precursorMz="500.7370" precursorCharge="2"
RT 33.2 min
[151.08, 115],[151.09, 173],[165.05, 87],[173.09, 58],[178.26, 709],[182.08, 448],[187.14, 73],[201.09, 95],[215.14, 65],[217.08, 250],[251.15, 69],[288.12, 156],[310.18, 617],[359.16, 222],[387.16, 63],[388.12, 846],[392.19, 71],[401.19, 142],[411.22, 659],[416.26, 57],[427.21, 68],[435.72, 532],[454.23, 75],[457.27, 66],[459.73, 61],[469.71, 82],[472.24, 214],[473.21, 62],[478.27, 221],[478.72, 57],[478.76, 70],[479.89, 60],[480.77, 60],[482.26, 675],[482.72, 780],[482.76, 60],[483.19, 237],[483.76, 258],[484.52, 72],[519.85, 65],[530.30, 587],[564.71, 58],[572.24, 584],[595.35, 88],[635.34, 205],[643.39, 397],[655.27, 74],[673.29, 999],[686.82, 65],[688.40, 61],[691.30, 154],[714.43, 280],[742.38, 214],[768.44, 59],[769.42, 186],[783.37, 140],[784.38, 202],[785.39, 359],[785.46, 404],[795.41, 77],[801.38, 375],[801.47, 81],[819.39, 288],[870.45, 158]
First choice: EEM(+15.99)LATKY
P(correct): 99%
Error: +1.1 ppm; Cleavages seen: 6 of 7; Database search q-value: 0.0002; Stretches of unproven order: none
Ion assignments:
182.08: y1
310.18: y2
411.22: y3
482.26: y4
595.35: y5
742.38: y6
691.30: b6
819.39: b7
427.21: y7-H2O^2
388.12: b3-H2O
572.24: b5-H2O
673.29: b6-H2O
801.38: b7-H2O
401.19: b7-H2O^2
173.09: int. AT
Likely also present: SEAAINRQI (2+, m/z 501.27): b2 217.08, b3 288.12, b4 359.16, y3 416.26, b5 472.24, y4 530.30, y5 643.39, y6 714.43, y7 785.46, b8 870.45

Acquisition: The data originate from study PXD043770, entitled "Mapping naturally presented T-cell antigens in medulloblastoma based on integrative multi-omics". This one is from Homo sapiens. Conditions of this sample: material: brain tumor tissue; clinical group: medulloblastoma; extract: HLA class I immunoprecipitation (W6/32). Was there a digestion step? No, the peptides were measured without protease treatment. Fragmentation by CID; spectra measured on Orbitrap Fusion Lumos.